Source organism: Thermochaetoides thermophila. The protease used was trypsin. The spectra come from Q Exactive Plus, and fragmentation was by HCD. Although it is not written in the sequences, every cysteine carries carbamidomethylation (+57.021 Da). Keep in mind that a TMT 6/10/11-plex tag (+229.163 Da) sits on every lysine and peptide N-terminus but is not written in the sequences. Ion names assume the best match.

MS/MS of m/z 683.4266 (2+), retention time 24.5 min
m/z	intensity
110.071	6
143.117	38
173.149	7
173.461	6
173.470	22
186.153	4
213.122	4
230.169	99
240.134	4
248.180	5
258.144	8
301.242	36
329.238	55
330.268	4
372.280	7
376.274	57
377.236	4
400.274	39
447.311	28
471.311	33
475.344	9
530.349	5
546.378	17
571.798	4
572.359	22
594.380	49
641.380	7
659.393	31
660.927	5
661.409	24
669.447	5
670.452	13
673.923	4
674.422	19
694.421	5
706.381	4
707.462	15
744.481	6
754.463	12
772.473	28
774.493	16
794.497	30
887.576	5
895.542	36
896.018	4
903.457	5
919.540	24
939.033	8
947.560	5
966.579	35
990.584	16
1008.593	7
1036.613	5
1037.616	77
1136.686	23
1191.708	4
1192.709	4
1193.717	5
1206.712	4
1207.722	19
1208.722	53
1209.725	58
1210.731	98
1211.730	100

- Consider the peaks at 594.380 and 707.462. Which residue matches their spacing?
  Difference 113.082, in line with leucine or isoleucine (L/I) (residue mass 113.084).

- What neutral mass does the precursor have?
  From (m/z − 1.00728) × 2 we get 1364.839 Da.

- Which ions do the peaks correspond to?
  230.169 is tag ion; 301.242 is a1; 329.238 is b1; 372.280 is a2; 376.274 is y1; 400.274 is b2; 447.311 is y2; 471.311 is b3; 572.359 is b4; 594.380 is y3; 641.380 is b5-H2O; 659.393 is b5; 674.422 is parent-H2O^2; 707.462 is y4; 744.481 is a6; 754.463 is b6-H2O; 772.473 is b6; 794.497 is y5; 895.542 is y6; 919.540 is b7; 966.579 is y7; 990.584 is b8; 1037.616 is y8

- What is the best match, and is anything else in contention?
  VAATSIFAK (confidence 99%)